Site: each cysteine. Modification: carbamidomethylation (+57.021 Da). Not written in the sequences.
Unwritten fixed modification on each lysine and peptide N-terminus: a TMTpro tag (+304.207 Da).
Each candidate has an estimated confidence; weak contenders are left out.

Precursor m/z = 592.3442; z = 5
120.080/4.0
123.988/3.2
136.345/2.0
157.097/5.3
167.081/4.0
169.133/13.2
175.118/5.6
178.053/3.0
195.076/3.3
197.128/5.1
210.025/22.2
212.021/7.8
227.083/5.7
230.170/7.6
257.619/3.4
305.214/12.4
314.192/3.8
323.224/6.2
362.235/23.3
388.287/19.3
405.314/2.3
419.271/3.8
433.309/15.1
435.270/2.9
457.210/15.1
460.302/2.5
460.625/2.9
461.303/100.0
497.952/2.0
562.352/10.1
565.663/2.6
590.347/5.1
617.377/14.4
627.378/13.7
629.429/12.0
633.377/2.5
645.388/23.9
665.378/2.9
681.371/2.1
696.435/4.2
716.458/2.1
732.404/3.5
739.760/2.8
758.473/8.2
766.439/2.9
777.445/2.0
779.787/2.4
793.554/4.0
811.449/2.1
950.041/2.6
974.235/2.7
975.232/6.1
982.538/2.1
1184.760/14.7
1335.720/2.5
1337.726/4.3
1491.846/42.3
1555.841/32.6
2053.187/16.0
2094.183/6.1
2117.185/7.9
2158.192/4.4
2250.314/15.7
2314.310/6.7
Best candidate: GVPSPVKEPEKTDM[+15.9949]VIFR (secure, 99%)
Modifications: oxidation on M14; Calculated mass: 2956.6878 Da; Precursor mass error: -1.1 ppm; Explained intensity: 58%; Bond coverage: 9 of 17
Interpreted peaks:
- y1, 175.118
- y3, 435.270
- y5, 681.371
- y8^2+, 665.378
- y10, 1555.841
- y12, 2117.185
- b1, 362.235
- b2, 461.303
- b4, 645.388
- y5-CH4SO, 617.377
- y6-CH4SO, 732.404
- y8-CH4SO^2+, 633.377
- y10-CH4SO, 1491.846
- y12-CH4SO, 2053.187
- b4-H2O, 627.378
- a2, 433.309
- internal-PVK, 629.429
- internal-SPVK, 716.458
- internal-PVKE, 758.473
- imm F, 120.080
- whole tag, 305.214

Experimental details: enzyme=trypsin. The instrument used was Orbitrap Exploris 480. The peak lists were processed by MaxQuant, which moves fragments of known charge to their 1+ m/z.